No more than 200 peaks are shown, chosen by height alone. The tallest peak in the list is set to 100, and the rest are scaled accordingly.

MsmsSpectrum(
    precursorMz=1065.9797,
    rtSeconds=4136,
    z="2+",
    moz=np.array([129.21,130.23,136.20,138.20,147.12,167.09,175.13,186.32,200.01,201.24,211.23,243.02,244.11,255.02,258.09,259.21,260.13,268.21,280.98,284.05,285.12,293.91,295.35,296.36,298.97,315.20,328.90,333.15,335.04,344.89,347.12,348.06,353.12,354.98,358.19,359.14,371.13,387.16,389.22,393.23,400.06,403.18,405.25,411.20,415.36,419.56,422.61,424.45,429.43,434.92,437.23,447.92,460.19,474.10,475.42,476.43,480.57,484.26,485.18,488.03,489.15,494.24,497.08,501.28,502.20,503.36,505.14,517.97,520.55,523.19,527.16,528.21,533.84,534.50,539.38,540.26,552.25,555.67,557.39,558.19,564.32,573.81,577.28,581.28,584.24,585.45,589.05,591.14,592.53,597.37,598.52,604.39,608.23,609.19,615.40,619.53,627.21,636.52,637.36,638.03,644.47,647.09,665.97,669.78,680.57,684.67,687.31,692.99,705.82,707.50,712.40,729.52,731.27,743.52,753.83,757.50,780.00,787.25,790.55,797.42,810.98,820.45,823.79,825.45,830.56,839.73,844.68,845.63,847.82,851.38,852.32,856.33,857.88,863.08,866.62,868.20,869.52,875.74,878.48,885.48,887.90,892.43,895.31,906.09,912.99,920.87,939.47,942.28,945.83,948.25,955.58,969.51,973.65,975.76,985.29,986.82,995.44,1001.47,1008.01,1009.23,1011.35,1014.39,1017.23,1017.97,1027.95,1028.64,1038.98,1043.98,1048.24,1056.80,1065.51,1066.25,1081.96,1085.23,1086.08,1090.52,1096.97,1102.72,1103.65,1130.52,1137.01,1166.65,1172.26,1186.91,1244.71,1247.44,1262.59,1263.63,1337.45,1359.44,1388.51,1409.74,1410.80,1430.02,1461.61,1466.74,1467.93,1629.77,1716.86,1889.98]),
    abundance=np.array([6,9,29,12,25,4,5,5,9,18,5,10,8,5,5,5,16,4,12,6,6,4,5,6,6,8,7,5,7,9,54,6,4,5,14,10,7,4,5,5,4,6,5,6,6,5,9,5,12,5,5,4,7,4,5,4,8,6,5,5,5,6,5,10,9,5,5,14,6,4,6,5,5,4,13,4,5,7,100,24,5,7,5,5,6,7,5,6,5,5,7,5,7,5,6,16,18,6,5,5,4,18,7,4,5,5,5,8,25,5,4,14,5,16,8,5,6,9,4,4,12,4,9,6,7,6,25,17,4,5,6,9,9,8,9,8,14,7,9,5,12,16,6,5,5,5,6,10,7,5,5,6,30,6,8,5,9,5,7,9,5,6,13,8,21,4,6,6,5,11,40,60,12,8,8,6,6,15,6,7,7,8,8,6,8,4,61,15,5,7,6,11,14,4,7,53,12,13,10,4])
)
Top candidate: LEDGSYGFC(cam)EETGEPISLK (confidence 0.99)
Mods: carbamidomethylation on C9 | Chemical formula: C92H139N21O35S | Mass error: -0.7 ppm | Share of listed intensity explained: 33% | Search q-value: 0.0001 | Protein: RNA polymerase-binding transcription factor DksA (dksA, A0A1S1P8R3) | Neutral mass: 2129.945 Da | Order not shown by the fragments: L1-E2, G13-E14
What each peak is: 147.12 [y1+] | 260.13 [y2+] | 347.12 [y3+] | 460.19 [y4+] | 557.39 [y5+] | 743.52 [y7+] | 844.68 [y8+] | 973.65 [y9+] | 1102.72 [y10+] | 1262.59 [y11+] | 1409.74 [y12+] | 1466.74 [y13+] | 1629.77 [y14+] | 1716.86 [y15+] | 243.02 [b2+] | 358.19 [b3+] | 869.52 [b8+] | 1388.51 [b12+] | 539.38 [y5-H2O+] | 955.58 [y9-H2O+] | 1244.71 [y11-H2O+] | 484.26 [b5-H2O+] | 851.38 [b8-H2O+] | 1011.35 [b9-H2O+] | 387.16 [a4+] | 136.20 [Y immonium] | 540.26 [y5-H2O+ isotope] | 558.19 [y5+ isotope] | 845.63 [y8+ isotope] | 1103.65 [y10+ isotope] | 1263.63 [y11+ isotope] | 1467.93 [y13+ isotope]

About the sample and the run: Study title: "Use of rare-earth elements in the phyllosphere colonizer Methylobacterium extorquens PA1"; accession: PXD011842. The sample under study is from Methylorubrum extorquens PA1. Recorded for this sample: strain: PA1; material: bacterial cells; setting: in planta (Arabidopsis thaliana phyllosphere). Digest: trypsin. Mass spectrometer Orbitrap Fusion, fragmentation HCD. Low-resolution MS/MS; allow 0.5 m/z on fragment masses.